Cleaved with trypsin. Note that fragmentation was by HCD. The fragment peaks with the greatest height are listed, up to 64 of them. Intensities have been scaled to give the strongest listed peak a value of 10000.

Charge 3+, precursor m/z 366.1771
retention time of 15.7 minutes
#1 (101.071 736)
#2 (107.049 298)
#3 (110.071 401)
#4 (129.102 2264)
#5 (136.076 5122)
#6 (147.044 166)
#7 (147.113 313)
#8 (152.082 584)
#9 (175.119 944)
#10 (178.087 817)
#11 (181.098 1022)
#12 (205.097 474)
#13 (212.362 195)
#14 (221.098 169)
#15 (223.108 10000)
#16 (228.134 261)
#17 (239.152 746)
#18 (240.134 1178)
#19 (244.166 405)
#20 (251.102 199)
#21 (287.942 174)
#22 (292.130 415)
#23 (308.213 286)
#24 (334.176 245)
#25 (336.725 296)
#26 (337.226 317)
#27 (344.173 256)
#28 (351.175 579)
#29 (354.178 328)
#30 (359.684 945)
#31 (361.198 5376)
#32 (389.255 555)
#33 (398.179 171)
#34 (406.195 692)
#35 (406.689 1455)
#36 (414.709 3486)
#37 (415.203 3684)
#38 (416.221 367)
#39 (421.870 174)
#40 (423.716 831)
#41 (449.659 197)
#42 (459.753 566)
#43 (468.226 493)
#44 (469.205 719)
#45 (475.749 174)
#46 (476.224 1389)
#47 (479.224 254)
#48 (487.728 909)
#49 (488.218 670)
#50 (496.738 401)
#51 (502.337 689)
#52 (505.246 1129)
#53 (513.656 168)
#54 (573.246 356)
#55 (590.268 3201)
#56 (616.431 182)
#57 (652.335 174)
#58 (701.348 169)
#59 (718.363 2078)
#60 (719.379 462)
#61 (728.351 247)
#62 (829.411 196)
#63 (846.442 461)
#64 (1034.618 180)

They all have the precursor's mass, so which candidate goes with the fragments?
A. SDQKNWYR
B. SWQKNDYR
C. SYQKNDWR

C

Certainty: 0.99
Assignments:
m/z 101.07: imm. Q
m/z 136.08: imm. Y
m/z 175.12: y1
m/z 223.11: a2
m/z 251.10: b2
m/z 292.13: YQ internal
m/z 344.17: y2-NH3
m/z 351.18: y5-NH3++
m/z 359.68: y5++
m/z 361.20: y2
m/z 414.71: y6-H2O++
m/z 415.20: y6-NH3++
m/z 423.72: y6++
m/z 476.22: y3
m/z 496.74: y7-NH3++
m/z 505.25: y7++
m/z 573.25: y4-NH3
m/z 590.27: y4
m/z 718.36: y5